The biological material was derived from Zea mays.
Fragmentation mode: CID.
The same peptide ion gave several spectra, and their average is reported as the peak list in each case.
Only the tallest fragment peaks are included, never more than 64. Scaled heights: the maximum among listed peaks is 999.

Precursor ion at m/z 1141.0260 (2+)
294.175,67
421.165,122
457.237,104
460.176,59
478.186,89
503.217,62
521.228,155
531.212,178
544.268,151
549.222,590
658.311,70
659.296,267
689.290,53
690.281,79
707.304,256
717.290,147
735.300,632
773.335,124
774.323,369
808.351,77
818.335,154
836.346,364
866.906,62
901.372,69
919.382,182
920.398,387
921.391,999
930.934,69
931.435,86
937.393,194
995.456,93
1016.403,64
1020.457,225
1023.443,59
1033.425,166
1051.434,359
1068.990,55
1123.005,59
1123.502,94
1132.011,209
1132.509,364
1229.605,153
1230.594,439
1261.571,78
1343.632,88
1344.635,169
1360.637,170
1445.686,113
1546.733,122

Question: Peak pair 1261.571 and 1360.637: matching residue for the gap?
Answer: Here the gap is 99.066, a match for valine (V) with its residue mass of 99.068.

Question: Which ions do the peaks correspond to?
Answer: y2 = 294.175 | b4 = 421.165 | y3 = 457.237 | b5-H2O = 460.176 | b5 = 478.186 | internal WTTN = 503.217 | a6 = 521.228 | b6-H2O = 531.212 | y4 = 544.268 | b6 = 549.222 | y5 = 659.296 | a7 = 707.304 | b7-H2O = 717.290 | b7 = 735.300 | y6 = 774.323 | a8 = 808.351 | b8-H2O = 818.335 | b8 = 836.346 | y14++ = 866.906 | b9-H2O = 919.382 | y7 = 921.391 | y16++ = 930.934 | y16++ iso1 = 931.435 | b9 = 937.393 | y17++ = 995.456 | y8 = 1020.457 | a10 = 1023.443 | b10-H2O = 1033.425 | b10 = 1051.434 | y18++ = 1068.990 | parent-H2O++ = 1132.011 | parent-NH3++ = 1132.509 | y10 = 1230.594 | b12 = 1261.571 | y11 = 1344.635 | b13 = 1360.637 | y12 = 1445.686 | y13 = 1546.733

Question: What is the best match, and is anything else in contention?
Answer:
1. SGFEGAWTTNPLVFDN(+0.98)SYFK	0.99

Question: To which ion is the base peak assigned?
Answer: m/z 921.391 is labelled y7, which refers to the last 7 residues (FDNSYFK), charge 1+.